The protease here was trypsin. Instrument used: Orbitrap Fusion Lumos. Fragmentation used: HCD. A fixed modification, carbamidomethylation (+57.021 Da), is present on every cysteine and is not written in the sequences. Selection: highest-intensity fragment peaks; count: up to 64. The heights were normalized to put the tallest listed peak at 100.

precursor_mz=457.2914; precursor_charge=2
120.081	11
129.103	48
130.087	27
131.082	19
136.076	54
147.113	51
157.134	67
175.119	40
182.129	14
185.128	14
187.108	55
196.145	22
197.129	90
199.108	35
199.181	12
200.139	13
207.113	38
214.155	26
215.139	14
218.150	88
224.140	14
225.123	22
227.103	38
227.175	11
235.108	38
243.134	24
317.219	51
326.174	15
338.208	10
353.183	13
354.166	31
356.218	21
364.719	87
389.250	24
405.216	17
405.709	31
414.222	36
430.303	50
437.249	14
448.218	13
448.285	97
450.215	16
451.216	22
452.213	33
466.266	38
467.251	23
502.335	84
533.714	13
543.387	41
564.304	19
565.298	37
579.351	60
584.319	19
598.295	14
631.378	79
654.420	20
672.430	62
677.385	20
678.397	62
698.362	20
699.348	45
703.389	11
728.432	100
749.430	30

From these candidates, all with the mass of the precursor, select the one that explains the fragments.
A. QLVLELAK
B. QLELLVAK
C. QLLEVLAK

Candidate B, QLELLVAK.

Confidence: 99%
Labelled peaks:
448.285	precursor-H2O(2+)
218.150	y2
672.430	y6
579.351	b5-H2O
317.219	y3
147.113	y1
430.303	y4
129.103	y1-H2O
543.387	y5
466.266	b4-H2O
354.166	b3-NH3
130.087	y1-NH3
214.155	a2
467.251	b4-NH3
225.123	b2-NH3
356.218	int LEL
654.420	y6-H2O
224.140	b2-H2O
353.183	b3-H2O
200.139	y2-H2O
338.208	int LEL-H2O